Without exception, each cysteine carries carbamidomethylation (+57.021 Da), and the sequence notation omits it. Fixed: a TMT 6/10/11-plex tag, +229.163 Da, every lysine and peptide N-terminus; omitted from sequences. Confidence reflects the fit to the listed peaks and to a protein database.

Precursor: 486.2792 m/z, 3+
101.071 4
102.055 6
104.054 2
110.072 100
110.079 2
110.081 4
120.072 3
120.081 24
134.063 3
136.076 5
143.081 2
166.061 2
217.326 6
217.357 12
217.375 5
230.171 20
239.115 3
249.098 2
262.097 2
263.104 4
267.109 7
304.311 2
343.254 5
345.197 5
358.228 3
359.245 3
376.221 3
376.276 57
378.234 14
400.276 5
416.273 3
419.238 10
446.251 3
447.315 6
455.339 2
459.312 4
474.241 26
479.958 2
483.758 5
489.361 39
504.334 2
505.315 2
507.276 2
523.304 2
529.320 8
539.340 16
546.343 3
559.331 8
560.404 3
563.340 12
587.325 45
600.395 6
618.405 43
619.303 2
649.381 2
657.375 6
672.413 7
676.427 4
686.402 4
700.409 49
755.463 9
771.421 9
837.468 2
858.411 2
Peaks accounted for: 376.276 -> y1, 539.340 -> y2, 686.402 -> y3, 343.254 -> b1, 400.276 -> b2, 529.320 -> b3, 657.375 -> b4, 771.421 -> b5, 101.071 -> imm(Q), 102.055 -> imm(E), 120.081 -> imm(F), 136.076 -> imm(Y), 230.171 -> tag ion
Candidate peptides: {"LGEQNFYK": "99%"}
PTMs: only the fixed ones
Elemental formula: C62[13C]8H107N13[15N]2O18
Calculated monoisotopic mass: 1455.8128 Da
Mass error: +2.1 ppm
Share of listed intensity explained: 25%
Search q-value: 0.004
Source protein: Collagen alpha-2(VI) chain (Col6a2, A6JKC0)
Protein positions: 852-859
Stretches of unproven order: none
Likely co-fragmented peptide: DELIHELK (3+, m/z 485.63): 474.241 -> b2, 489.361 -> y2, 587.325 -> b3, 618.405 -> y3, 700.409 -> b4, 755.463 -> y4, 837.468 -> b5

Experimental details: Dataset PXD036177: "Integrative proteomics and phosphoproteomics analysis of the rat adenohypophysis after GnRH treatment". The sample material stems from Rattus norvegicus. The sample: material: adenohypophysis; multiplexed conditions: negative control and GnRH (gonadorelin) treated. Proteins were cut into peptides with trypsin. Data were collected with HCD fragmentation on Q Exactive HF.